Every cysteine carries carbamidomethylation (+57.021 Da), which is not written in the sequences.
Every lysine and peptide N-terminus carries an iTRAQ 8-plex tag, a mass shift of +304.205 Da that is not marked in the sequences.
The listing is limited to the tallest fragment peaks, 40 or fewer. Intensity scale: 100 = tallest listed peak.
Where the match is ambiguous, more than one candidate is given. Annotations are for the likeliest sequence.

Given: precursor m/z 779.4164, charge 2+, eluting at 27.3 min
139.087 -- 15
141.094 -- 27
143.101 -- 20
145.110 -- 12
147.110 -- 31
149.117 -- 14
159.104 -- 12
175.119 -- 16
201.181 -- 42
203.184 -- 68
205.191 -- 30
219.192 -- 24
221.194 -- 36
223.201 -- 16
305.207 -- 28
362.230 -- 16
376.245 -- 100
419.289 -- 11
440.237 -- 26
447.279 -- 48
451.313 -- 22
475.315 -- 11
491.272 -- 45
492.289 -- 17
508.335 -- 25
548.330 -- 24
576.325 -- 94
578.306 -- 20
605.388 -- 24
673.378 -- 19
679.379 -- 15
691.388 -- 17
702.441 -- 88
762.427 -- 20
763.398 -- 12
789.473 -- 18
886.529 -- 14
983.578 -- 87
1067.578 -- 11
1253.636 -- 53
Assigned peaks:
ion	m/z
y1	175.119
b1	362.230
y4	440.237
b2	475.315
Sequence: GLLEASQDGAHR
Confidence: 90%
Formula: C58[13C]7H108N21[15N]O22
Precursor mass error: -2.0 ppm
Explained intensity: 6%
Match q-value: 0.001
Precursor neutral mass: 1556.818 Da
Probably co-isolated: AAEPPSPPGK [z=2] - y3 605.388, b4 673.378, y4 702.441, y5 789.473, y6 886.529, y7 983.578

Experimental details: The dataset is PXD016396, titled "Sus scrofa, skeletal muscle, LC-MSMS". Source species: Sus scrofa domesticus. Sample conditions: run type: fraction series; strain: Duroc x Landrace x Large White crossbred; material: longissimus dorsi skeletal muscle; multiplexed diets: control (1.31% lysine), lysine deficiency (0.83% lysine), lysine rescue, pooled reference; fraction: 10. Proteolysis: trypsin. Instrument: Orbitrap Fusion; fragmentation: HCD.